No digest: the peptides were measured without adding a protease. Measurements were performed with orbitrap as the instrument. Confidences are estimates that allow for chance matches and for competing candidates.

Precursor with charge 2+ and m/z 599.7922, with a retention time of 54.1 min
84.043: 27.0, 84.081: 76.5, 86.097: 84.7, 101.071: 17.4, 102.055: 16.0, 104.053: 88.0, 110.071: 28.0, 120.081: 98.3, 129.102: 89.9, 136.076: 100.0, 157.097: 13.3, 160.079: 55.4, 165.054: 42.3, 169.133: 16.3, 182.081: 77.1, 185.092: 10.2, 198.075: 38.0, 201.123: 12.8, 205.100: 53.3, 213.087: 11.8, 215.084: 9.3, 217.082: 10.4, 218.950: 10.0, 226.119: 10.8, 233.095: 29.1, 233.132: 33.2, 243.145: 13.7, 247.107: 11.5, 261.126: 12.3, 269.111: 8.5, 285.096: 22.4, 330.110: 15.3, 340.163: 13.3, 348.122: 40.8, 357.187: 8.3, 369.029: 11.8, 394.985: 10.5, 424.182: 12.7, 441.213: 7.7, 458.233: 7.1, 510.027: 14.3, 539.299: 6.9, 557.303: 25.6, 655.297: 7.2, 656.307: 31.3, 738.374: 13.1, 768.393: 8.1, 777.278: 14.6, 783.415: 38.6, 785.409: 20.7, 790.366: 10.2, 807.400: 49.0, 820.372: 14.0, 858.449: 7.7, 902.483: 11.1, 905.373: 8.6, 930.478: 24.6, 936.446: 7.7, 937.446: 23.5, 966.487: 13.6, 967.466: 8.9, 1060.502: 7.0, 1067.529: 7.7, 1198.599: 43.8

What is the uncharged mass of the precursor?
1197.570 Da; that is (m/z − 1.00728) times 2.

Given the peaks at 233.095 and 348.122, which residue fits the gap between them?
Between the peaks lies a gap of 115.027, matching aspartate (D), for which the residue mass is 115.027.

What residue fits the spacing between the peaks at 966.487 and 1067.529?
The spacing comes out at 101.042. That corresponds to threonine (T), residue mass 101.048.

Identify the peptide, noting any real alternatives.
MTDLTNNKVY (high, 99%)

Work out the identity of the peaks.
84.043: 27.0 ?, 84.081: 76.5 imm(K-NH3), 86.097: 84.7 imm(L/I), 101.071: 17.4 ?, 102.055: 16.0 ?, 104.053: 88.0 imm(M), 110.071: 28.0 ?, 120.081: 98.3 ?, 129.102: 89.9 ?, 136.076: 100.0 imm(Y), 157.097: 13.3 ?, 160.079: 55.4 ?, 165.054: 42.3 ?, 169.133: 16.3 ?, 182.081: 77.1 y1, 185.092: 10.2 ?, 198.075: 38.0 ?, 201.123: 12.8 ?, 205.100: 53.3 a2, 213.087: 11.8 ?, 215.084: 9.3 b2-H2O, 217.082: 10.4 ?, 218.950: 10.0 ?, 226.119: 10.8 ?, 233.095: 29.1 b2, 233.132: 33.2 ?, 243.145: 13.7 ?, 247.107: 11.5 ?, 261.126: 12.3 ?, 269.111: 8.5 ?, 285.096: 22.4 ?, 330.110: 15.3 b3-H2O, 340.163: 13.3 ?, 348.122: 40.8 b3, 357.187: 8.3 int NNK, 369.029: 11.8 ?, 394.985: 10.5 ?, 424.182: 12.7 ?, 441.213: 7.7 ?, 458.233: 7.1 int TNNK, 510.027: 14.3 ?, 539.299: 6.9 ?, 557.303: 25.6 ?, 655.297: 7.2 ?, 656.307: 31.3 ?, 738.374: 13.1 y6, 768.393: 8.1 ?, 777.278: 14.6 ?, 783.415: 38.6 ?, 785.409: 20.7 ?, 790.366: 10.2 ?, 807.400: 49.0 ?, 820.372: 14.0 ?, 858.449: 7.7 ?, 902.483: 11.1 ?, 905.373: 8.6 ?, 930.478: 24.6 ?, 936.446: 7.7 ?, 937.446: 23.5 ?, 966.487: 13.6 y8, 967.466: 8.9 ?, 1060.502: 7.0 ?, 1067.529: 7.7 y9, 1198.599: 43.8 ?